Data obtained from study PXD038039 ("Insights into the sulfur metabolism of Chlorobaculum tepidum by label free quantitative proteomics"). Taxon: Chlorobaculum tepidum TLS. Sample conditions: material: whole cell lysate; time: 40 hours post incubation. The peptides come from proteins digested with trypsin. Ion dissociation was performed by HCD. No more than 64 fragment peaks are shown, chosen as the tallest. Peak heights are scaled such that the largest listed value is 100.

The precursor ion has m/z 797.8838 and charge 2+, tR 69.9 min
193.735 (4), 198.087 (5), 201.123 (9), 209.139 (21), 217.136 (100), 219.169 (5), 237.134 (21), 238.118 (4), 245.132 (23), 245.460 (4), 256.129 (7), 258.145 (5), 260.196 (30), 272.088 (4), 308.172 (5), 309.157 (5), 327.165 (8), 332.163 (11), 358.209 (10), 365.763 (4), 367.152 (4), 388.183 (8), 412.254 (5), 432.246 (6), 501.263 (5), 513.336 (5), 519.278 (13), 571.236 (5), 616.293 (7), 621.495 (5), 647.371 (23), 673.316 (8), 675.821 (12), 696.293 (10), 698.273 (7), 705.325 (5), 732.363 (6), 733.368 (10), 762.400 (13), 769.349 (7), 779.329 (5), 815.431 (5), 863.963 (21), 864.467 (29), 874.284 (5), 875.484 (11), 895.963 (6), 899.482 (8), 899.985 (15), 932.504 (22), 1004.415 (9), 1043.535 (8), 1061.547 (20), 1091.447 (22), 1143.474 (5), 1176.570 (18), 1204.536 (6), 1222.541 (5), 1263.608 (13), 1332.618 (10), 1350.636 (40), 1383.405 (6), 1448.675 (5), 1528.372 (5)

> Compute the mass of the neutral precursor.
1593.753 Da, from (m/z − 1.00728) × 2.

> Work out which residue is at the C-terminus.
Lysine, written K.

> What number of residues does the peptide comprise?
15 amino acid residues.

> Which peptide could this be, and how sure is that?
{"MLSSDEGLDKSGDLK": 0.99}

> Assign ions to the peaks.
201.123 -> int(LS); 217.136 -> a2; 245.132 -> b2; 260.196 -> y2; 332.163 -> b3; 388.183 -> int(DKSG); 432.246 -> y4; 501.263 -> y5-H2O; 519.278 -> y5; 647.371 -> y6; 675.821 -> y13++; 732.363 -> y14++; 762.400 -> y7; 875.484 -> y8; 932.504 -> y9; 1043.535 -> y10-H2O; 1061.547 -> y10; 1176.570 -> y11; 1263.608 -> y12; 1332.618 -> y13-H2O; 1350.636 -> y13

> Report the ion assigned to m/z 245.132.
m/z 245.132 is labelled b2, which refers to the first 2 residues (ML), charge 1+.